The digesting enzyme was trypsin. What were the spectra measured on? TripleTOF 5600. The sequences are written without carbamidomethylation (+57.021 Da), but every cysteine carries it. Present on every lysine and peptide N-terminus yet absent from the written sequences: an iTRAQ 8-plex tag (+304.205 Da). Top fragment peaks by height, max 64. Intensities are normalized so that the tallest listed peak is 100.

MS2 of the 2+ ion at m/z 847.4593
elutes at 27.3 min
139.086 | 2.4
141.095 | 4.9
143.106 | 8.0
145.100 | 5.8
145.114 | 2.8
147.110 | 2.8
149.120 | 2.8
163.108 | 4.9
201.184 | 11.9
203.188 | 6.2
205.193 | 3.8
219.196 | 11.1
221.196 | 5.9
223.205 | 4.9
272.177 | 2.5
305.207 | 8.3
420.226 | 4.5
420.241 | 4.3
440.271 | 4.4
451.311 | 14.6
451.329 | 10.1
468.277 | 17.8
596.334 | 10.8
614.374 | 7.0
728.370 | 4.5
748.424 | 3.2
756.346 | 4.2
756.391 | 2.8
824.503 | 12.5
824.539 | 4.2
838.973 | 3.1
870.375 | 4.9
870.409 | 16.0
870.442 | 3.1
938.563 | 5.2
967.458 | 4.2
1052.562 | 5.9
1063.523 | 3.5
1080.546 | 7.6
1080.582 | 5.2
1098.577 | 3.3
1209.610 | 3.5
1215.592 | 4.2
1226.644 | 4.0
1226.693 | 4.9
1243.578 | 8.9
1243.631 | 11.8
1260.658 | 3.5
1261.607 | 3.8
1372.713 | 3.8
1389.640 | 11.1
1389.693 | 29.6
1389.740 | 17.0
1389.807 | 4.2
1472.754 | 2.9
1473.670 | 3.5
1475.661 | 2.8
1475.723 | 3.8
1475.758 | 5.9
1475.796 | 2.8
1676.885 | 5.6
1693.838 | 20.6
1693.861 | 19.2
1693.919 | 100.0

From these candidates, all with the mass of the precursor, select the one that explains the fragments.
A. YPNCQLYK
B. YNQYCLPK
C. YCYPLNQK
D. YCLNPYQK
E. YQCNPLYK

YQCNPLYK, listed as E. b and y ions matched: 7 for A, 4 for B, 4 for C, 4 for D and 12 for E.

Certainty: high, 99%
Fragment ions:
451.311	y1
614.374	y2
824.503	y4
938.563	y5
1098.577	y6
1226.644	y7
468.277	b1
596.334	b2
870.409	b4
967.458	b5
1080.546	b6
1243.631	b7
1209.610	y7-NH3
1063.523	b6-NH3
728.370	a3
1693.919	p